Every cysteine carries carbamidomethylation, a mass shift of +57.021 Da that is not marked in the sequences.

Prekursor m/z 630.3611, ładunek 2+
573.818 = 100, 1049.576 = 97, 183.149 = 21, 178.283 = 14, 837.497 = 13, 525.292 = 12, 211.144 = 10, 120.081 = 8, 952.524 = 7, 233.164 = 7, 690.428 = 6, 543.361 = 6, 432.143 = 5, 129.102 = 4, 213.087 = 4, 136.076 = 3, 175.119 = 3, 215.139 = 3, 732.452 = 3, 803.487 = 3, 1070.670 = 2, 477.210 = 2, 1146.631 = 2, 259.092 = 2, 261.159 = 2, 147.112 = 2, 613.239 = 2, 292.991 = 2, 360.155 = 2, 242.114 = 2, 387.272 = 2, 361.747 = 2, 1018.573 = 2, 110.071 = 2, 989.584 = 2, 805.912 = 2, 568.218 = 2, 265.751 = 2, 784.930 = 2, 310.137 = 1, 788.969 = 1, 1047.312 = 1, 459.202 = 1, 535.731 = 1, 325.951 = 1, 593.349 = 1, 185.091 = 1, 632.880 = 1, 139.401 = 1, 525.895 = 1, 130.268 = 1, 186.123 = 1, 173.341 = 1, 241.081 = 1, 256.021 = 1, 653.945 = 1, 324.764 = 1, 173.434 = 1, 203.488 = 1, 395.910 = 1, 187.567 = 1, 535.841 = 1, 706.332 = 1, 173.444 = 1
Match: LPPDFFGVLVR 99%
Elemental formula: C62H94N14O14
Theoretical neutral mass: 1258.7074 Da
Mass error: +0.2 ppm
Explained intensity: 74%
Bonds covered: 8 of 10
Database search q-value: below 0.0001
Organism: Homo sapiens
Precursor neutral mass: 1258.708 Da
Order not fixed by the main ion series: G7-V8, L9-V10
Peak annotations:
| m/z | ion |
|---|---|
| 175.119 | y1 +R |
| 387.272 | y3 +LV |
| 543.361 | y5 +GV |
| 690.428 | y6 +F |
| 837.497 | y7 +F |
| 952.524 | y8 +D |
| 1049.576 | y9 +P |
| 525.292 | y9++ |
| 1146.631 | y10 +P |
| 573.818 | y10++ |
| 211.144 | b2 +LP |
| 183.149 | a2 |
| 185.091 | int PD-CO |
| 213.087 | int PD |
| 310.137 | int PPD |
| 360.155 | int PDF |
| 120.081 | immonium F |

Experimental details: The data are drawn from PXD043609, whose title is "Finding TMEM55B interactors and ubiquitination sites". The sample is from Homo sapiens. Sample details: strain: U2OS; material: cells; genotype: overexpression of TMEM55B-GFP; extract: GFP immunoprecipitation, gel bands. The digest was prepared with trypsin. Acquisition details: instrument Orbitrap Fusion Lumos, fragmentation HCD.